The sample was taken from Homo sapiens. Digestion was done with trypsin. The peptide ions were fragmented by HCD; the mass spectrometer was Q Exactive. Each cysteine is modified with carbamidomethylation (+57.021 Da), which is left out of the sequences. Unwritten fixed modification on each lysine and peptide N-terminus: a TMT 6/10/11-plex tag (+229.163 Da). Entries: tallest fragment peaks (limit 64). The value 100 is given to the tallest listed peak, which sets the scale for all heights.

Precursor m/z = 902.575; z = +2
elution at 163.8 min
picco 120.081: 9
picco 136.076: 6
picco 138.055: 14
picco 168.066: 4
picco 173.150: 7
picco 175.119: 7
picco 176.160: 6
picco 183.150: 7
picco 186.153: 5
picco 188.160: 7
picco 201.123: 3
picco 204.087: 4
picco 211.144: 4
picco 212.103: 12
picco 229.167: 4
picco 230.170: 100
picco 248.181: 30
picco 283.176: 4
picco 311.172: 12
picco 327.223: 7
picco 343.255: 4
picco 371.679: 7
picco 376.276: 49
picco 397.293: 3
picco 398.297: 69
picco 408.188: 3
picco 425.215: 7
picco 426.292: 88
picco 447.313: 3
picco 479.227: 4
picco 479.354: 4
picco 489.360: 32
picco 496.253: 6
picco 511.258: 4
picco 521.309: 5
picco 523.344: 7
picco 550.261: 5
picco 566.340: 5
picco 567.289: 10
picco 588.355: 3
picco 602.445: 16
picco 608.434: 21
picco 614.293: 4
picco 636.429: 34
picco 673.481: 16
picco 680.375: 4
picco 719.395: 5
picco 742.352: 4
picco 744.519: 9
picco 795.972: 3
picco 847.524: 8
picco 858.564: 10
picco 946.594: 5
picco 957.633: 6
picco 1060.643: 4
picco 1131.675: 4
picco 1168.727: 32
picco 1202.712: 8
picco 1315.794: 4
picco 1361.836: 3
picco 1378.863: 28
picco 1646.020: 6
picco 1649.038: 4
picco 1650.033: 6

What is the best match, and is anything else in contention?
PVPLPNVNAAILK
Confidence in the match: confident

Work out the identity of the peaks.
y1 376.276
y2 489.360
y3 602.445
y4 673.481
y5 744.519
y6 858.564
y7 957.633
y9 1168.727
y11 1378.863
b1 327.223
b2 426.292
b3 523.344
b4 636.429
b6 847.524
b7 946.594
b8 1060.643
b9 1131.675
b10 1202.712
b11 1315.794
y11-NH3 1361.836
a2 398.297
a4 608.434
PL-CO internal 183.150
PL internal 211.144
PN internal 212.103
PNV internal 311.172
PNVN internal 425.215
PNVNA internal 496.253
PLPNV internal 521.309
PNVNAA internal 567.289
cleaved tag 230.170

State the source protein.
S-phase kinase-associated protein 1 (SKP1, P63208), residues 44 to 56.

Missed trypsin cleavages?
Missed sites: 0.